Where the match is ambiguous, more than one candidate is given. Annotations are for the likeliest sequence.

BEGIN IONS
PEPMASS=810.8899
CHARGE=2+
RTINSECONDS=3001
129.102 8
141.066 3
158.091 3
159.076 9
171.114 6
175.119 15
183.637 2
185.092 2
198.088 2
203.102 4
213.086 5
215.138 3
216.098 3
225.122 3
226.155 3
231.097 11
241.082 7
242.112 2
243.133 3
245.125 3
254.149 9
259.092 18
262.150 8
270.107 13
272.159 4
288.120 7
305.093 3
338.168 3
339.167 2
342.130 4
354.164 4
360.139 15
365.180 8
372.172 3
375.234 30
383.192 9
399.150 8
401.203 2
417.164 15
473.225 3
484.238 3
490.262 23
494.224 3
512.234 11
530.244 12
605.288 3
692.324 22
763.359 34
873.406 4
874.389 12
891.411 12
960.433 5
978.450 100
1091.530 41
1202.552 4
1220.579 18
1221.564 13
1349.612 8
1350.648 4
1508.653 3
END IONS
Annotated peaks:
m/z 175.12: y1
m/z 262.15: y2
m/z 375.23: y3
m/z 490.26: y4
m/z 605.29: y5
m/z 692.32: y6
m/z 763.36: y7
m/z 891.41: y8
m/z 978.45: y9
m/z 1091.53: y10
m/z 1220.58: y11
m/z 1349.61: y12
m/z 171.11: b2
m/z 272.16: b3
m/z 401.20: b4
m/z 530.24: b5
m/z 158.09: y1-NH3
m/z 245.13: y2-NH3
m/z 873.41: y8-H2O
m/z 874.39: y8-NH3
m/z 960.43: y9-H2O
m/z 1202.55: y11-H2O
m/z 254.15: b3-H2O
m/z 383.19: b4-H2O
m/z 512.23: b5-H2O
m/z 141.07: internal-GT-H2O
m/z 159.08: internal-GT
m/z 198.09: internal-SQ-H2O
m/z 203.10: internal-TE-CO
m/z 213.09: internal-TE-H2O
m/z 215.14: internal-EI-CO
m/z 216.10: internal-SQ
m/z 225.12: internal-EI-H2O
m/z 231.10: internal-TE
m/z 241.08: internal-EE-H2O
m/z 243.13: internal-EI
m/z 259.09: internal-EE
m/z 270.11: internal-GTE-H2O
m/z 288.12: internal-GTE
m/z 342.13: internal-TEE-H2O
m/z 360.14: internal-TEE
m/z 417.16: internal-GTEE
m/z 473.23: internal-TEEI
Ranking:
  LGTEEISQASDDLSR 99%
Theoretical neutral mass: 1619.7639 Da
Matched intensity: 88%
Neutral mass: 1619.765 Da

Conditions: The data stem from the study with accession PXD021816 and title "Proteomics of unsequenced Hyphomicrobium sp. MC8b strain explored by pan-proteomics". Material from Hyphomicrobium sp. MC8b was analysed. Sample details: strain: MC8b; material: cells; medium: mineral minimal medium; time: exponential phase; genome: PRJEB40967. Protein digestion was performed with trypsin. Tandem mass spectra were obtained on Q Exactive HF.